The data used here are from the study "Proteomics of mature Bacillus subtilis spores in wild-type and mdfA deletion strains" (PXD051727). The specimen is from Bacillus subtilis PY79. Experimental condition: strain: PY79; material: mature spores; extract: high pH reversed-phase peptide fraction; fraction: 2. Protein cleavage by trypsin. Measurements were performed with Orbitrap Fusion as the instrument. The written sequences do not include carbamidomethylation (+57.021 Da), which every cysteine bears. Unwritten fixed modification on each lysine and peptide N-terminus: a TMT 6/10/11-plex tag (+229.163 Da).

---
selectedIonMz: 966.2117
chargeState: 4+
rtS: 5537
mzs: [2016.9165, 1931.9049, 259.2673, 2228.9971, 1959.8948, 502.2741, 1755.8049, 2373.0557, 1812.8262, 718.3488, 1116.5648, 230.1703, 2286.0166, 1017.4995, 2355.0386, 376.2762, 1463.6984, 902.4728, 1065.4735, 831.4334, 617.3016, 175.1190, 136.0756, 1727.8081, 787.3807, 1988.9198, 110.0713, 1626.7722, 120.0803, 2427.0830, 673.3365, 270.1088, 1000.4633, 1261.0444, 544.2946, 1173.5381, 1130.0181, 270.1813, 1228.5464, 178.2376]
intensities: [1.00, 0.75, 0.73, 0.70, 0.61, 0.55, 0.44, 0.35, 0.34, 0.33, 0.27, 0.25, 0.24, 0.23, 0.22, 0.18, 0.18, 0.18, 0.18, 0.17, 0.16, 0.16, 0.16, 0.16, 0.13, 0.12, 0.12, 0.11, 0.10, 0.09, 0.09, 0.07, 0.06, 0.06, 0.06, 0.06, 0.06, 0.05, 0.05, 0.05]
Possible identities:
1. GGAEENYDELRYEGFGPNGSM[Oxidation]IIVDALTN[Deamidated]NVNR picked at isotope +1, tentative
2. GGAEENYDELRYEGFGPN[Deamidated]GSM[Oxidation]IIVDALTN[Deamidated]NVNR, doubtful
The extra dalton could be deamidation or an isotope peak.
Organism: Bacillus subtilis
Measured neutral mass: 3860.818 Da (M+1 peak)
Assigned peaks (top candidate):
| m/z | ion |
|---|---|
| 175.1190 | y1+ |
| 502.2741 | y4+ |
| 617.3016 | y5+ |
| 718.3488 | y6+ |
| 831.4334 | y7+ |
| 902.4728 | y8+ |
| 1017.4995 | y9+ |
| 1116.5648 | y10+ |
| 544.2946 | b4+ |
| 673.3365 | b5+ |
| 787.3807 | b6+ |
| 1065.4735 | b8+ |
| 1463.6984 | b11+ |
| 1626.7722 | b12+ |
| 1755.8049 | b13+ |
| 1812.8262 | b14+ |
| 1959.8948 | b15+ |
| 2016.9165 | b16+ |
| 1000.4633 | y9-NH3+ |
| 2355.0386 | b20-NH3+ |
| 1727.8081 | a13+ |
| 1931.9049 | a15+ |
| 1988.9198 | a16+ |
| 120.0803 | F immonium |
| 136.0756 | Y immonium |
| 230.1703 | intact tag |